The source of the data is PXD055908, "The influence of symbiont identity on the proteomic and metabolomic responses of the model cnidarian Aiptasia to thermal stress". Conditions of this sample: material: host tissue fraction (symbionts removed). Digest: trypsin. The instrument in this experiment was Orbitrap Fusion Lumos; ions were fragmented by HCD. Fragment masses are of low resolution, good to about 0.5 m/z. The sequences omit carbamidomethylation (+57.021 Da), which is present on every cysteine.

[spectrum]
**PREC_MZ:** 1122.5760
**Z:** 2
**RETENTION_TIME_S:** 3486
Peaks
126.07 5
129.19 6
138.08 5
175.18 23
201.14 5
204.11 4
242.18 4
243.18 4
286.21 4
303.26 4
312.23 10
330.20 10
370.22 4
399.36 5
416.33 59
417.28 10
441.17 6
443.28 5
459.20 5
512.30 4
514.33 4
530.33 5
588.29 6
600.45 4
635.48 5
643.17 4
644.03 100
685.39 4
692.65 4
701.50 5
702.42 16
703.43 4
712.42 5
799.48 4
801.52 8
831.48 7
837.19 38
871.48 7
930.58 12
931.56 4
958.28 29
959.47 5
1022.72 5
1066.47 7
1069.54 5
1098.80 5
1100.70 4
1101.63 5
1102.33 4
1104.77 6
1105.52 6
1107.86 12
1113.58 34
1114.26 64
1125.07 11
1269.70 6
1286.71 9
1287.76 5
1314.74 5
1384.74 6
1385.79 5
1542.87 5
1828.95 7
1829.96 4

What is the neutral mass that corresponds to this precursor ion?
Applying (m/z − 1.00728) × 2 yields 2243.137 Da.

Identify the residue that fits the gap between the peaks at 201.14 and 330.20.
It works out to 129.06, which fits glutamate (E) (residue mass 129.04).

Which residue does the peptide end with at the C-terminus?
Arginine, symbol R.

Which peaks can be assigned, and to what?
y1 175.18 | b2 201.14 | y2-NH3 286.21 | y2 303.26 | b3-H2O 312.23 | b3 330.20 | y3-NH3 399.36 | y3 416.33 | y3+i 417.28 | b4 443.28 | y4-NH3 514.33 | y5 588.29 | y10(2+) 600.45 | y11(2+) 644.03 | y6-NH3 685.39 | y12(2+) 701.50 | y6 702.42 | y6+i 703.43 | b7-H2O 712.42 | y14(2+) 801.52 | y7 831.48 | y15(2+) 837.19 | y8 or a9 930.58 | y17(2+) 958.28 | y18(2+) 1022.72 | y9-NH3 1069.54 | parent-H2O(2+) 1113.58 | y11-NH3 1269.70 | y11 1286.71 | y11+i 1287.76 | b12 1314.74 | y12-NH3 1384.74 | b14 1542.87 | b17 1828.95 | b17+i 1829.96

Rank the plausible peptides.
ISELEASIDSLRVENGDLQR [very strong]

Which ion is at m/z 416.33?
The ion observed at m/z 416.33 is y3. It represents the last 3 residues (LQR), charge 1+.

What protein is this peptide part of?
Uncharacterized protein (A0A913WWE5), residues 359 to 378.

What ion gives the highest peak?
Ion: y11(2+). m/z: 644.03. Corresponds to the last 11 residues (SLRVENGDLQR), charge 2+.